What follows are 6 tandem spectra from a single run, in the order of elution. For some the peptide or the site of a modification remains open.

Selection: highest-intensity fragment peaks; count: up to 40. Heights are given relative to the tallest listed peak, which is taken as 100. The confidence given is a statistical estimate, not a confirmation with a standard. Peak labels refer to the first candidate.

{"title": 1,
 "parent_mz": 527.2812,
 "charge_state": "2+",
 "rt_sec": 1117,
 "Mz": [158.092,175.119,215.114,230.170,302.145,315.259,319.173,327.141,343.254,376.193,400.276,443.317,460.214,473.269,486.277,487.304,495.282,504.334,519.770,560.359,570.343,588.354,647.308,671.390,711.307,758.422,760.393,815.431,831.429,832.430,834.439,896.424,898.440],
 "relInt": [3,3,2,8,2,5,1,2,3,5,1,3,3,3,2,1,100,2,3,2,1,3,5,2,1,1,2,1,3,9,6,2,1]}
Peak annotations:
- y1-NH3, 158.092
- y1, 175.119
- y2-NH3, 215.114
- cleaved tag, 230.170
- y3-NH3, 302.145
- a1, 315.259
- y3, 319.173
- b1, 343.254
- b2, 400.276
- b3, 487.304
- p-CH4SO++, 495.282
- a4, 560.359
- b4-H2O, 570.343
- b4, 588.354
- y7-CH4SO, 647.308
- b5-CH4SO, 671.390
- y7, 711.307
- b6-CH4SO, 758.422
Possible peptides:
1. (+229.16)-IGSTM(+15.99)SGR [0.90]
Bonds covered: 6 of 7; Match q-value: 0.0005

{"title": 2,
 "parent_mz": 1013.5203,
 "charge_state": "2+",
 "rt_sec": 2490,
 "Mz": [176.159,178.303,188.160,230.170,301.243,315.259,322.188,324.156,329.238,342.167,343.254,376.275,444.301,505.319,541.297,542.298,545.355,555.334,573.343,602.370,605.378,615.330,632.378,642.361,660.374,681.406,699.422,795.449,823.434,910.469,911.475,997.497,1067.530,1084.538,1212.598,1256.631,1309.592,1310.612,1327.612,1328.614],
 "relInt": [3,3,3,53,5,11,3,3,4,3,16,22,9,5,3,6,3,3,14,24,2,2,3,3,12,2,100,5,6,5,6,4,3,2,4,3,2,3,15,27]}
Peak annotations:
- cleaved tag, 230.170
- a1, 315.259
- internal-PPE, 324.156
- b1, 343.254
- y1, 376.275
- b2, 444.301
- y2, 505.319
- b3-H2O, 555.334
- b3, 573.343
- y3, 602.370
- a4, 632.378
- b4-H2O, 642.361
- b4, 660.374
- y4-H2O, 681.406
- y4, 699.422
- a5, 795.449
- b5, 823.434
- b6, 910.469
- b7, 997.497
- b8, 1084.538
- b9, 1212.598
- b10, 1327.612
Possible peptides:
1. (+229.16)-LTESYSSSQDPPEK(+229.16) [0.99]
Bonds covered: 13 of 13; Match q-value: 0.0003

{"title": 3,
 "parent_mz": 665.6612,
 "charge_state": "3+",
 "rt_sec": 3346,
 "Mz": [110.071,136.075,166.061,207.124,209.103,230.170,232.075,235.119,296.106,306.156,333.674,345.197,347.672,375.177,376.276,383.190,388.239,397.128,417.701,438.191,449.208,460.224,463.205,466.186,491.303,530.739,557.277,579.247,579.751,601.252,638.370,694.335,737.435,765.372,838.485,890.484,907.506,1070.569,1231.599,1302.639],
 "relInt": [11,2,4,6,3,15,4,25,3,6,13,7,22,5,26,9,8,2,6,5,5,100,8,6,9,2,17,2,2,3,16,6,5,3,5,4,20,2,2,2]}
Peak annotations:
- Imm-H, 110.071
- Imm-Y, 136.075
- internal-PH-CO, 207.124
- internal-HA, 209.103
- cleaved tag, 230.170
- internal-AC(+57.02), 232.075
- internal-PH, 235.119
- internal-PHA, 306.156
- b1, 345.197
- b4++, 347.672
- y1, 376.276
- b5++, 383.190
- b2, 460.224
- b6++, 463.205
- internal-PHAC(+57.02), 466.186
- y2, 491.303
- b3, 557.277
- b8++, 579.247
- b8++ M+1, 579.751
- y3, 638.370
- b4, 694.335
- y4, 737.435
- b5, 765.372
- y5, 838.485
- y6-NH3, 890.484
- y6, 907.506
- y7, 1070.569
Possible peptides:
1. (+229.16)-DDPHAC(+57.02)YS(-18.01)TVFDK(+229.16) [0.90]
Bonds covered: 12 of 12; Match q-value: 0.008; Protein: Albumin (ALB, P02769); Protein's organism: Bos taurus

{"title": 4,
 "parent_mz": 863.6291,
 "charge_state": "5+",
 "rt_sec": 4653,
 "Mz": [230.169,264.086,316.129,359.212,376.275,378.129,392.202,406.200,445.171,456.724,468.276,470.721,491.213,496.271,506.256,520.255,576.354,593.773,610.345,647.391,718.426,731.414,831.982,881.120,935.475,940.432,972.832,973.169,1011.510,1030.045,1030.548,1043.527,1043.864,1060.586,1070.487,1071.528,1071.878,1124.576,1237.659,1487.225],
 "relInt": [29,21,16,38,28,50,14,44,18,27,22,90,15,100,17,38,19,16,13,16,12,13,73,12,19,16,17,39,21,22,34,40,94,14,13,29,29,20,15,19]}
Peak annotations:
- cleaved tag, 230.169
- internal-PW(+31.99), 316.129
- b1, 359.212
- y1, 376.275
- b4++, 406.200
- internal-PW(+31.99)E, 445.171
- a2, 468.276
- b5++, 470.721
- b2, 496.271
- b6++, 520.255
- y3, 576.354
- b7++, 593.773
- y4, 647.391
- y5, 718.426
- y9++, 731.414
- b5, 940.432
- y20+++, 972.832
- y20+++ M+1, 973.169
- y14++, 1030.045
- y14++ M+1, 1030.548
- y22+++, 1043.527
- y22+++ M+1, 1043.864
Possible peptides:
1. (+229.16)-EHPW(+31.99)EVM(+15.99)PDLYFYRDPEEIEK(+229.16)EEQAAAEK(+229.16) [0.40]

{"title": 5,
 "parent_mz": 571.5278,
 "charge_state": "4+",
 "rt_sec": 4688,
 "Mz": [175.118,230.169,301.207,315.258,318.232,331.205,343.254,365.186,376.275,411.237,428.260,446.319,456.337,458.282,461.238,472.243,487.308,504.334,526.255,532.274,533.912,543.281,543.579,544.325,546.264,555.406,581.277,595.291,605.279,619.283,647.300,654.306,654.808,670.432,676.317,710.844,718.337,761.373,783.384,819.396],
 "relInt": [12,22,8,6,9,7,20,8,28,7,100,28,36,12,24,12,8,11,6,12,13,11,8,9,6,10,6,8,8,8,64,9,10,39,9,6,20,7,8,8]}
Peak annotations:
- y1, 175.118
- cleaved tag, 230.169
- b1, 301.207
- y3, 331.205
- y4-NH3, 411.237
- y4, 428.260
- b2, 461.238
- b3, 532.274
- b4, 647.300
- y12++, 676.317
- b5, 718.337
- y14++, 783.384
Possible peptides:
1. (+229.16)-AC(+57.02)ADATLSQITNNIDPVGR, carrying a calcium ion in place of two protons (+37.947 Da) at an undetermined site [0.90]

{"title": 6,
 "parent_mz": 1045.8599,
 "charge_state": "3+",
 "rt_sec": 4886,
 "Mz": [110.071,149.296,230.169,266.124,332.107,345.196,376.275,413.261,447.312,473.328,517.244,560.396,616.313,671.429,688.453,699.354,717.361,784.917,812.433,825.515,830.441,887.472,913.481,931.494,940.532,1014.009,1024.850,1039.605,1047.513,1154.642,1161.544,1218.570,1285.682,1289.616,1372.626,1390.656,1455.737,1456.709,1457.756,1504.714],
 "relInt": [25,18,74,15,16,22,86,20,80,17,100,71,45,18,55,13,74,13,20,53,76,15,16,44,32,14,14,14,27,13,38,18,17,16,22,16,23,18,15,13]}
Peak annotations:
- Imm-H, 110.071
- cleaved tag, 230.169
- internal-HQ, 266.124
- internal-TN(+0.98)D, 332.107
- b1, 345.196
- y1, 376.275
- y5++, 413.261
- y2, 447.312
- b3, 517.244
- y3, 560.396
- b4, 616.313
- y4-NH3, 671.429
- y4, 688.453
- b5-H2O, 699.354
- b5, 717.361
- b6-H2O, 812.433
- y5, 825.515
- b6, 830.441
- b7-H2O, 913.481
- b7, 931.494
- y6, 940.532
- y7, 1039.605
- y8, 1154.642
- b9, 1161.544
- b10, 1218.570
- y9, 1285.682
- b11, 1289.616
- b12-H2O, 1372.626
- b12, 1390.656
- y11-CH4SO, 1455.737
Possible peptides:
1. (+229.16)-DGDVTITN(+0.98)DGATILSM(+15.99)MDVDHQIAK(+229.16) [0.80]
2. (+229.16)-DGDVTITN(+0.98)DGATILSMM(+15.99)DVDHQIAK(+229.16) [0.10]
Protein: T-complex protein 1 subunit epsilon (Cct5, P80316); Protein's organism: Mus musculus

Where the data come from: The study's record names Homo sapiens and Mus musculus. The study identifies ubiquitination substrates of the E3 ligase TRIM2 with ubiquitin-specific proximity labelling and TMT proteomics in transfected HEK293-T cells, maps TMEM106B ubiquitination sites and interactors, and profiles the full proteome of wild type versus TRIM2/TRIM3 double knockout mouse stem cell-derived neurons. The sample: method: TMT isobaric labelling, high pH reversed-phase fractionation, nanoLC-MS/MS DDA; fraction: fraction 10. Enzymatic digestion was performed using trypsin. The technique used to fragment the peptides was HCD.